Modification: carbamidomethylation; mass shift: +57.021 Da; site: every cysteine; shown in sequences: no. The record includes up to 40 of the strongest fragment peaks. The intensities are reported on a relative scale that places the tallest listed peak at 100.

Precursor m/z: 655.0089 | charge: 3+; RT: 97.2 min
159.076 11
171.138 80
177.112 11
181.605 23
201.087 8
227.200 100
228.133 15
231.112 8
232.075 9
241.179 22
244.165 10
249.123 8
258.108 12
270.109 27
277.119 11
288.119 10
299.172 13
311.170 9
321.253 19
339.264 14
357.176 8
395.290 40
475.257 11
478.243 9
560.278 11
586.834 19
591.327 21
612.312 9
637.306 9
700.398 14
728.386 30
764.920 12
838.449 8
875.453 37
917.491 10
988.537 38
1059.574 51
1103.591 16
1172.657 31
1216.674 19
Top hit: GTEFEGAVIALFHLMATR
Probability correct: 0.99
Molecular formula: C89H139N23O25S
Monoisotopic mass: 1962.0033 Da
Intensity explained: 42%
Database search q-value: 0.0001
Observed mass: 1962.005 Da
Residues the ladder does not order: G1-T2, G6-V8, M15-R18
Assignments:
- 159.076: b2
- 231.112: y4-NH3^2
- 258.108: int. EGA
- 270.109: b3-H2O
- 288.119: b3
- 357.176: int. EGAV
- 478.243: y4
- 586.834: y10^2
- 591.327: y5
- 700.398: y13^2
- 728.386: y6
- 764.920: y14^2
- 838.449: y15^2
- 875.453: y7
- 988.537: y8
- 1059.574: y9
- 1172.657: y10
Looks chimeric with: INALTAAAEAACMILSVDETIKSPK [z=4] - b2 228.133, y2 244.165, b3 299.172, y8 917.491, y10 1103.591, y11 1216.674

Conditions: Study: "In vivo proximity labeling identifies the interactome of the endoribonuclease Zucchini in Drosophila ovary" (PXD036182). Biological source: Drosophila melanogaster. Ovaries lysed in SDS, acetone precipitated, urea denatured, reduced, alkylated, trypsin digested; biotinylated peptides enriched on streptavidin beads and eluted with acetonitrile/TFA; label-free LC-MS/MS on Orbitrap Eclipse. Recorded for this sample: material: ovary; genotype: transgenic Zucchini-TurboID; treatment: bait: Zucchini-TurboID; extract: streptavidin-enriched biotinylated peptides. The proteins were cleaved with trypsin. Tandem mass spectra were obtained on Orbitrap Eclipse by means of HCD fragmentation.